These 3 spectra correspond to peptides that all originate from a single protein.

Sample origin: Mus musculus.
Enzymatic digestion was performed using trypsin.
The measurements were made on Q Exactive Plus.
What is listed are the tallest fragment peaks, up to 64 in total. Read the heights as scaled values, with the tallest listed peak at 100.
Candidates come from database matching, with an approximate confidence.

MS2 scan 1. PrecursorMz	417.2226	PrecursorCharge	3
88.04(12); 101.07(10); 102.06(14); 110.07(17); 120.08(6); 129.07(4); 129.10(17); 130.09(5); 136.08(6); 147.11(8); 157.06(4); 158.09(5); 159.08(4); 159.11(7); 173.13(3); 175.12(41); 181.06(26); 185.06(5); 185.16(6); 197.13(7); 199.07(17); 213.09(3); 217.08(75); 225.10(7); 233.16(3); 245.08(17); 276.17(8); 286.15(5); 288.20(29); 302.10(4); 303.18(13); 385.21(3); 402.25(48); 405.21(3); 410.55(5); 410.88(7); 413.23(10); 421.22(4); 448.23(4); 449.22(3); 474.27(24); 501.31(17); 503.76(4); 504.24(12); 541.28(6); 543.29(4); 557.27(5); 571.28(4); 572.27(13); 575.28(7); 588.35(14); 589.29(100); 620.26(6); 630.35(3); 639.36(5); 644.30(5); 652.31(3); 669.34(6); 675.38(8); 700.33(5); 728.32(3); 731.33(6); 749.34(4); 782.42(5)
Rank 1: KSSGSGASSVVQR
Confidence: firm, 99%
Other possibilities: none in contention
Identified fragments:
88.04(12) "?"; 101.07(10) "imm. Q"; 102.06(14) "?"; 110.07(17) "?"; 120.08(6) "?"; 129.07(4) "?"; 129.10(17) "?"; 130.09(5) "?"; 136.08(6) "?"; 147.11(8) "?"; 157.06(4) "?"; 158.09(5) "y1-NH3"; 159.08(4) "?"; 159.11(7) "?"; 173.13(3) "?"; 175.12(41) "y1"; 181.06(26) "?"; 185.06(5) "?"; 185.16(6) "?"; 197.13(7) "?"; 199.07(17) "?"; 213.09(3) "?"; 217.08(75) "?"; 225.10(7) "?"; 233.16(3) "?"; 245.08(17) "?"; 276.17(8) "?"; 286.15(5) "y2-NH3"; 288.20(29) "?"; 302.10(4) "?"; 303.18(13) "y2"; 385.21(3) "?"; 402.25(48) "y3"; 405.21(3) "?"; 410.55(5) "?"; 410.88(7) "?"; 413.23(10) "?"; 421.22(4) "?"; 448.23(4) "?"; 449.22(3) "?"; 474.27(24) "?"; 501.31(17) "y4"; 503.76(4) "?"; 504.24(12) "b6"; 541.28(6) "?"; 543.29(4) "?"; 557.27(5) "b7-H2O"; 571.28(4) "?"; 572.27(13) "?"; 575.28(7) "b7"; 588.35(14) "y5"; 589.29(100) "?"; 620.26(6) "?"; 630.35(3) "?"; 639.36(5) "?"; 644.30(5) "b8-H2O"; 652.31(3) "?"; 669.34(6) "?"; 675.38(8) "y6"; 700.33(5) "?"; 728.32(3) "?"; 731.33(6) "b9-H2O"; 749.34(4) "b9"; 782.42(5) "?"

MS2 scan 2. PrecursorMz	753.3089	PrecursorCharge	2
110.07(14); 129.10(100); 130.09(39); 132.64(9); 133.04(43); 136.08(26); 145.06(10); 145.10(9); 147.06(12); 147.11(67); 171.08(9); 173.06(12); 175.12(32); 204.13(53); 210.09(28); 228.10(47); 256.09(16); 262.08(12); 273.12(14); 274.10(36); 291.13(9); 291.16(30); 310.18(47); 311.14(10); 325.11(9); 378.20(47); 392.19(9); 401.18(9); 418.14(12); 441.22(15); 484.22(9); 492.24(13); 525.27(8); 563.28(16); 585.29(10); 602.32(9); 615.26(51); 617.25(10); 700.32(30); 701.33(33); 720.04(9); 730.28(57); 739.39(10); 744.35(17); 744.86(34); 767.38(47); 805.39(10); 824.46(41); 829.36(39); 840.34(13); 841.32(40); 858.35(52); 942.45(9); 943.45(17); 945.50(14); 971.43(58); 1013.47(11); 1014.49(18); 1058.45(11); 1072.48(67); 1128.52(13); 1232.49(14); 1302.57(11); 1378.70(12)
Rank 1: DGTC(cam)TLQDC(pam)MYK
Confidence: good, 90%
Other possibilities: none in contention
Identified fragments:
110.07(14) "?"; 129.10(100) "y1-H2O"; 130.09(39) "y1-NH3"; 132.64(9) "?"; 133.04(43) "imm. C(cam)"; 136.08(26) "imm. Y"; 145.06(10) "a2"; 145.10(9) "?"; 147.06(12) "?"; 147.11(67) "y1"; 171.08(9) "?"; 173.06(12) "b2"; 175.12(32) "?"; 204.13(53) "?"; 210.09(28) "?"; 228.10(47) "?"; 256.09(16) "b3-H2O"; 262.08(12) "?"; 273.12(14) "?"; 274.10(36) "b3"; 291.13(9) "?"; 291.16(30) "?"; 310.18(47) "y2"; 311.14(10) "?"; 325.11(9) "?"; 378.20(47) "?"; 392.19(9) "?"; 401.18(9) "?"; 418.14(12) "internal-QDC(pam)"; 441.22(15) "y3"; 484.22(9) "?"; 492.24(13) "?"; 525.27(8) "?"; 563.28(16) "?"; 585.29(10) "?"; 602.32(9) "?"; 615.26(51) "y4"; 617.25(10) "?"; 700.32(30) "?"; 701.33(33) "?"; 720.04(9) "?"; 730.28(57) "y5"; 739.39(10) "?"; 744.35(17) "?"; 744.86(34) "?"; 767.38(47) "?"; 805.39(10) "?"; 824.46(41) "?"; 829.36(39) "?"; 840.34(13) "y6-H2O"; 841.32(40) "y6-NH3"; 858.35(52) "y6"; 942.45(9) "?"; 943.45(17) "?"; 945.50(14) "?"; 971.43(58) "y7"; 1013.47(11) "?"; 1014.49(18) "?"; 1058.45(11) "?"; 1072.48(67) "y8"; 1128.52(13) "?"; 1232.49(14) "?"; 1302.57(11) "?"; 1378.70(12) "?"

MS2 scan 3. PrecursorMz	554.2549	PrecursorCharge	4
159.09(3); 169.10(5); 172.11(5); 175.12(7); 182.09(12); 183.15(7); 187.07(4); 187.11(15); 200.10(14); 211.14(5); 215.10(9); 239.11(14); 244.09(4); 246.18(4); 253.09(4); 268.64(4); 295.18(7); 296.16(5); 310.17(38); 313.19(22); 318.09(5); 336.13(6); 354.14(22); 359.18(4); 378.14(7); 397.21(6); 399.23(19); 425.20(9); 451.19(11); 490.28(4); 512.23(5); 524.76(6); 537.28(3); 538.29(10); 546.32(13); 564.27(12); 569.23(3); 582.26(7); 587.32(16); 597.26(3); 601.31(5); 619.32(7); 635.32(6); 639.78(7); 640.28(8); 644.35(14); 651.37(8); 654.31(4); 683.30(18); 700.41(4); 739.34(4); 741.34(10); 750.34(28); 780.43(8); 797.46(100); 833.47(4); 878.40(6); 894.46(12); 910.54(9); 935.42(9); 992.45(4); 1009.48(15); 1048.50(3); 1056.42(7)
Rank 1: THDPLADVSN(deam)DLGHSTQDYK
Confidence: firm, 98%
Other possibilities: none in contention
Identified fragments:
159.09(3) "?"; 169.10(5) "?"; 172.11(5) "?"; 175.12(7) "?"; 182.09(12) "?"; 183.15(7) "?"; 187.07(4) "?"; 187.11(15) "?"; 200.10(14) "?"; 211.14(5) "?"; 215.10(9) "?"; 239.11(14) "b2"; 244.09(4) "?"; 246.18(4) "?"; 253.09(4) "?"; 268.64(4) "?"; 295.18(7) "?"; 296.16(5) "?"; 310.17(38) "y2"; 313.19(22) "?"; 318.09(5) "internal-SN(deam)D"; 336.13(6) "b3-H2O"; 354.14(22) "b3"; 359.18(4) "?"; 378.14(7) "?"; 397.21(6) "internal-DPLA"; 399.23(19) "?"; 425.20(9) "y3"; 451.19(11) "b4"; 490.28(4) "?"; 512.23(5) "?"; 524.76(6) "y9++"; 537.28(3) "?"; 538.29(10) "?"; 546.32(13) "?"; 564.27(12) "b5"; 569.23(3) "?"; 582.26(7) "y10++"; 587.32(16) "?"; 597.26(3) "?"; 601.31(5) "?"; 619.32(7) "?"; 635.32(6) "b6"; 639.78(7) "y11++"; 640.28(8) "b12++"; 644.35(14) "?"; 651.37(8) "?"; 654.31(4) "y5"; 683.30(18) "y12++"; 700.41(4) "?"; 739.34(4) "?"; 741.34(10) "y6"; 750.34(28) "b7"; 780.43(8) "?"; 797.46(100) "?"; 833.47(4) "?"; 878.40(6) "y7"; 894.46(12) "?"; 910.54(9) "?"; 935.42(9) "y8"; 992.45(4) "?"; 1009.48(15) "?"; 1048.50(3) "y9"; 1056.42(7) "?"

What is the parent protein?
RNA polymerase II elongation factor ELL (Ell, O08856).

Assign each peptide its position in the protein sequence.
KSSGSGASSVVQR (190-202), DGTCTLQDCMYK (253-264), THDPLADVSNDLGHSTQDYK (380-399).

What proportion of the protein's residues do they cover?
Coverage = 45/602 residues = 7%.